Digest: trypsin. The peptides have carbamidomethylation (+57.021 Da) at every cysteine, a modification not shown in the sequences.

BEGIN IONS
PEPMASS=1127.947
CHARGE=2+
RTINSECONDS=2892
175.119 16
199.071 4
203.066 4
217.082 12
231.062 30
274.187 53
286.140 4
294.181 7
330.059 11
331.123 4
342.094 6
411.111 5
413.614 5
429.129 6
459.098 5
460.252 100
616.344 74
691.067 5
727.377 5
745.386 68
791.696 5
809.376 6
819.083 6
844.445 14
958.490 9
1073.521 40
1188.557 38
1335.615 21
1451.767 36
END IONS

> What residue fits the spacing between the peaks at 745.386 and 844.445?
The spacing of 99.059 matches valine (V), whose residue mass is 99.068.

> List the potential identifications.
DDESENDDFDDNVEGVGEVR [99%]

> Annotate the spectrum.
y1: 175.119
y2: 274.187
y4: 460.252
y6: 616.344
y7: 745.386
y8: 844.445
y9: 958.490
y10: 1073.521
y11: 1188.557
y12: 1335.615
b2: 231.062
y7-H2O: 727.377
b3-H2O: 342.094
b4-H2O: 429.129
a2: 203.066
internal ES-H2O: 199.071
internal ES: 217.082
internal VEG: 286.140
internal SEN: 331.123

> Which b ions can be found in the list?
b2.

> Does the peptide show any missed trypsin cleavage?
None.